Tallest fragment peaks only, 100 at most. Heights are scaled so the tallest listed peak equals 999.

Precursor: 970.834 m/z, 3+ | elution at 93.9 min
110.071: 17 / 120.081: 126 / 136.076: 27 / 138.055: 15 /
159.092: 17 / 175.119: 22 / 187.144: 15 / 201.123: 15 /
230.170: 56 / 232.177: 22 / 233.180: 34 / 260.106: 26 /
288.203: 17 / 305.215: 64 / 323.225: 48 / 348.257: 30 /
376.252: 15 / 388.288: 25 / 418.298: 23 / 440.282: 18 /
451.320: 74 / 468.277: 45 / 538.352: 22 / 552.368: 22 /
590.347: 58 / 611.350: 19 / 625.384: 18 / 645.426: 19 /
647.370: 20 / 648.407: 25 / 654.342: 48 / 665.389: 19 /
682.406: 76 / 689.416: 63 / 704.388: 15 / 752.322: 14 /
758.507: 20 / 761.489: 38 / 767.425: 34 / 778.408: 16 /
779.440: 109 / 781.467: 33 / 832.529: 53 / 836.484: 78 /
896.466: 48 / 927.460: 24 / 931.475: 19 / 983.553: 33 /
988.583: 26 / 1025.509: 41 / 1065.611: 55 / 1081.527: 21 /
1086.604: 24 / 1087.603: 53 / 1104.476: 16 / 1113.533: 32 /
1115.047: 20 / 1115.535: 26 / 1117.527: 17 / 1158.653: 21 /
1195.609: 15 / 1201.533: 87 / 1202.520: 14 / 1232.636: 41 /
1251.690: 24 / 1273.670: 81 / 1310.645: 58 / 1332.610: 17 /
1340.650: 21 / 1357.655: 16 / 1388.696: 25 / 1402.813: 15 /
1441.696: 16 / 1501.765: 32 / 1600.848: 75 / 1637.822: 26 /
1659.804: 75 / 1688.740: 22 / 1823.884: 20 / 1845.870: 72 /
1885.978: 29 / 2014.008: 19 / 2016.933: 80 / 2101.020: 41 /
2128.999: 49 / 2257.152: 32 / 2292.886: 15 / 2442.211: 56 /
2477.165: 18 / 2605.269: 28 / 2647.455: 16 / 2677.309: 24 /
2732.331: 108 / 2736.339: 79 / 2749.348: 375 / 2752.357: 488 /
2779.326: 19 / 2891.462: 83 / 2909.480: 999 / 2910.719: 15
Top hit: [TMTpro]-YGELEEGIDVLDADGNLVGSSK[TMTpro] with a sodium ion in place of a proton (+21.982 Da); the site is not settled
Certainty: 90%
Protein match: Sideroflexin-5 (Sfxn5, Q8CFD0); Taxon: Rattus norvegicus; Observed mass: 2909.480 Da
Matched peaks:
ion	m/z
immonium Y	136.076
cleaved tag	305.215
a1	440.282
y1	451.320
b1	468.277
y2	538.352
y3	625.384
b3	654.342
y4	682.406
b4	767.425
y5	781.467
b5	896.466
b6	1025.509
b8	1195.609
y10	1273.670
b9	1310.645
y11	1388.696
y13	1600.848
b12	1637.822
b14	1845.870
y16	1885.978
b16	2016.933
y19	2257.152

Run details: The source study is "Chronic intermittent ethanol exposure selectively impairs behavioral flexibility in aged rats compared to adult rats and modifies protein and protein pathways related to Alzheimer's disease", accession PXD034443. Species: Rattus norvegicus. Experimental condition: material: hippocampus; time: aged (70 weeks old at start); tmt mix: ethanol gavage and water gavage rats; fraction: 14. For digestion, trypsin was used. For these measurements the instrument was Q Exactive HF.